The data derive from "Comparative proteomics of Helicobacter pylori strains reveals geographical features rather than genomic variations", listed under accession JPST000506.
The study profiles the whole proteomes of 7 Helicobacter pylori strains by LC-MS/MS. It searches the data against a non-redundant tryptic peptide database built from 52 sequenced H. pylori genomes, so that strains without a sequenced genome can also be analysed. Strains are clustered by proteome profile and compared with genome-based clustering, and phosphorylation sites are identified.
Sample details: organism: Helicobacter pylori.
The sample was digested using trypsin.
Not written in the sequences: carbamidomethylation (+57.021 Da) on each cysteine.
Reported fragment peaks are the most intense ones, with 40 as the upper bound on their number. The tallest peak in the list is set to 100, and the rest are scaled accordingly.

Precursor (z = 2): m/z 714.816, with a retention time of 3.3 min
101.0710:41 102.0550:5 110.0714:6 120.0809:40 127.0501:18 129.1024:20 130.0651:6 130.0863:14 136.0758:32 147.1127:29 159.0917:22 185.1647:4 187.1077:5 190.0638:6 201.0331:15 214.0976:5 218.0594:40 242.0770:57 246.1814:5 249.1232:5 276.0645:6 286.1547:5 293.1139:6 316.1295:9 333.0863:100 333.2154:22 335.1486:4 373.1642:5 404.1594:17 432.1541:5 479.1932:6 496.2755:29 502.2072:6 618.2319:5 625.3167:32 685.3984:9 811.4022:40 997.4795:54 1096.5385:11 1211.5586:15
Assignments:
* 333.0863 = b3
* 997.4795 = y7
* 811.4022 = y6
* 218.0594 = b2
* 136.0758 = Imm-Y
* 625.3167 = y5
* 147.1127 = y1
* 496.2755 = y4
* 333.2154 = y3
* 159.0917 = Imm-W
* 129.1024 = y1-H2O
* 404.1594 = a4
* 1211.5586 = y9
* 130.0863 = y1-NH3
* 1096.5385 = y8
* 316.1295 = internal WE
* 276.0645 = internal CD
* 479.1932 = internal WEY
* 502.2072 = internal WWE
* 190.0638 = a2
* 293.1139 = internal EY
* 102.0550 = Imm-E
* 246.1814 = y2
* 618.2319 = b5
* 286.1547 = internal VW
* 432.1541 = b4
* 373.1642 = internal WW
* 187.1077 = internal SV
Candidates, best first:
1. GCDVWWEYSVK (99%)
Calculated mass: 1427.6180 Da | Explained intensity: 72% | Bond coverage: 9 of 10 | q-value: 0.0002 | Residues the ladder does not order: G1-C2